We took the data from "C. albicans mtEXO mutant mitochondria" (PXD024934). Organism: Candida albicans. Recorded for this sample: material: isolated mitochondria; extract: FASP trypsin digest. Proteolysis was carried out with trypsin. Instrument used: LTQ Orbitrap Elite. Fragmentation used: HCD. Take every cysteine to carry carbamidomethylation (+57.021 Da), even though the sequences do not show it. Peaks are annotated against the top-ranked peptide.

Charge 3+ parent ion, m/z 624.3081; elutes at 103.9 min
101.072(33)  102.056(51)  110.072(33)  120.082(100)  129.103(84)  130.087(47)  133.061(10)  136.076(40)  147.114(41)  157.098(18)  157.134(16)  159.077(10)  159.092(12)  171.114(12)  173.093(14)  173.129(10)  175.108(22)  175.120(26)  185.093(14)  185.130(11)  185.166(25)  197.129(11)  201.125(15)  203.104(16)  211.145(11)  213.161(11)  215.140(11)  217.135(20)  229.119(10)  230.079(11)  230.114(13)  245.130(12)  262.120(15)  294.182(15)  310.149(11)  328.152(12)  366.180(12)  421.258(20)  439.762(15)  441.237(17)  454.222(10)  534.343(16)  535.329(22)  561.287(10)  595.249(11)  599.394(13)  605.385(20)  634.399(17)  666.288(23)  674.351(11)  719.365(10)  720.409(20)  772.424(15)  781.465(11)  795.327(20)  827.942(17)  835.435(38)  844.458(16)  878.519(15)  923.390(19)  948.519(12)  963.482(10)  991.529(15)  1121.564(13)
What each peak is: 175.120: y1 +R, 421.258: y3 +VF, 534.343: y4 +I, 605.385: y5 +A, 720.409: y6 +D, 835.435: y7 +D, 948.519: y8 +I, 229.119: b2 +DL, 366.180: b3 +H, 595.249: b5 +DN, 666.288: b6 +A, 795.327: b7 +E, 923.390: b8 +Q, 201.125: a2, 101.072: immonium Q, 102.056: immonium E, 110.072: immonium H, 120.082: immonium F
Peptide: DLHDNAEQIDDAIVFR
Estimated confidence: very strong, 99%
Elemental formula: C80H123N23O29; Monoisotopic mass: 1869.8857 Da; Precursor error: +9.0 ppm; Explained intensity: 38%; Bonds covered: 12 of 15; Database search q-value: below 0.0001; Species: Candida albicans; Precursor neutral mass: 1869.902 Da; Residues the ladder does not order: D1-L2, D4-N5, V14-F15